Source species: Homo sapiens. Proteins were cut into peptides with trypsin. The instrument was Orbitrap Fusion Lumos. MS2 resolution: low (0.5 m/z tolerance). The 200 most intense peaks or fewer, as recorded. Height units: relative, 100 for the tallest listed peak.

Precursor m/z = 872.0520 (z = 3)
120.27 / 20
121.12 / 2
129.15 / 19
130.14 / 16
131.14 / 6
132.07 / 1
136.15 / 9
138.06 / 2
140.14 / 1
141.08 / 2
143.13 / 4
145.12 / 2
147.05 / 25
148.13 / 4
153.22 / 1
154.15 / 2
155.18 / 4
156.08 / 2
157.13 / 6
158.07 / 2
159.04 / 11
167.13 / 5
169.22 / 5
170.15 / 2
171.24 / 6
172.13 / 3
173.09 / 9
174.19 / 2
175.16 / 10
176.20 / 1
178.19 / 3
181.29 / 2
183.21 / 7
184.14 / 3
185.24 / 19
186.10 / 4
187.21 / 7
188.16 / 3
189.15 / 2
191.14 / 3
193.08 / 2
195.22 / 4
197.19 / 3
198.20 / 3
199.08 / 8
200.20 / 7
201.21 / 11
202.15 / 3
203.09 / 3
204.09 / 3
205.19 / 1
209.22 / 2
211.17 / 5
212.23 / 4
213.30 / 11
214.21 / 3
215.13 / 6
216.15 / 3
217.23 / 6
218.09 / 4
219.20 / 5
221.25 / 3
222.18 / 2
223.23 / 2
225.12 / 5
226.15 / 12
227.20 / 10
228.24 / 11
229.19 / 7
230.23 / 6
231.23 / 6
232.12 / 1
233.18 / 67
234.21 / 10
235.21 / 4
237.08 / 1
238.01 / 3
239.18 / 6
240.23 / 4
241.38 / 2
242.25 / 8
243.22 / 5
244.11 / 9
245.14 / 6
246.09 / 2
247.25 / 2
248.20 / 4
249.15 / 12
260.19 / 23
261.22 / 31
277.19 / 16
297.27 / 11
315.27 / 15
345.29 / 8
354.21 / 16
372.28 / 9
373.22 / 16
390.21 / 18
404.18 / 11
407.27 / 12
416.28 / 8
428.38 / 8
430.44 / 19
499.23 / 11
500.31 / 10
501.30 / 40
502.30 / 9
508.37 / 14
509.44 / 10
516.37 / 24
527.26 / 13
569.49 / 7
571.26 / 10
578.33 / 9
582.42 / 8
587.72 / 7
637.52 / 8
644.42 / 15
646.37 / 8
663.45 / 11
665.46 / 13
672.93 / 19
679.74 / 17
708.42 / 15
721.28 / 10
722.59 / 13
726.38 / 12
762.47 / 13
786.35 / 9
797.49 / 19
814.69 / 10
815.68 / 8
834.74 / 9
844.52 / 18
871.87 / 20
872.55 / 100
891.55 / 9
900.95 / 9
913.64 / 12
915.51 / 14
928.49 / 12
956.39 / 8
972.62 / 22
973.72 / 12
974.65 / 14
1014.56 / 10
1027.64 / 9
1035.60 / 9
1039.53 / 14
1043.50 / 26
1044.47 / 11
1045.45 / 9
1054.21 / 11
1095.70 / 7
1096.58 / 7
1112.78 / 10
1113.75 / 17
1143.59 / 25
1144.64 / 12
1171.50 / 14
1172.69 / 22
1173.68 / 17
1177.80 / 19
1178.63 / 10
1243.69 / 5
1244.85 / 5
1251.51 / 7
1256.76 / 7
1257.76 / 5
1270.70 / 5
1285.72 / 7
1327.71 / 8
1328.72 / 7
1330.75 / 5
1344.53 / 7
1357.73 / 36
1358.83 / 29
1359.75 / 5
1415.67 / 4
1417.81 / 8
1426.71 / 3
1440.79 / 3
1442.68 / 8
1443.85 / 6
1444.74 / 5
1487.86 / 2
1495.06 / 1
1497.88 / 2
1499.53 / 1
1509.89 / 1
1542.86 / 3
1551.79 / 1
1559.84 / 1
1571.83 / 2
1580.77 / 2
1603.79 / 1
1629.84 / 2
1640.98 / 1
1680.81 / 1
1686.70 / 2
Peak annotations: 147.05 = y1 +K | 260.19 = y2 +I | 407.27 = y3 +F | 508.37 = y4 +T | 726.38 = y6 +CD | 797.49 = y7 +A | 928.49 = y8 +M | 1043.50 = y9 +D | 1171.50 = y10 +Q | 1270.70 = y11 +V | 1327.71 = y12 +G | 1442.68 = y13 +D | 1680.81 = y15 +TH | 1039.53 = y18(2+) +MHE | 261.22 = b2 +LF | 390.21 = b3 +E | 1035.60 = b8 | 1172.69 = b9 +H | 644.42 = b10(2+) +D | 1344.53 = b11 +G | 672.93 = b11(2+) | 722.59 = b12(2+) +V | 1571.83 = b13 +Q | 786.35 = b13(2+) | 1686.70 = b14 +D | 1054.21 = b18(2+) | 129.15 = y1-H2O | 242.25 = y2-H2O | 708.42 = y6-H2O | 372.28 = b3-H2O | 233.18 = a2 | 120.27 = imm. F | 1044.47 = y9+i | 1173.68 = b9+i | 1328.72 = y12+i
Match: LFEFMHETHDGVQDMACDTFIK
Estimated probability: 99%
Other possibilities: none close
PTMs: none
Theoretical neutral mass: 2613.1338 Da
Explained intensity: 28%
Backbone bonds with an ion: 17 of 21
From protein: Exportin-1 (XPO1, O14980)
Location: 569-590
Observed mass: 2613.134 Da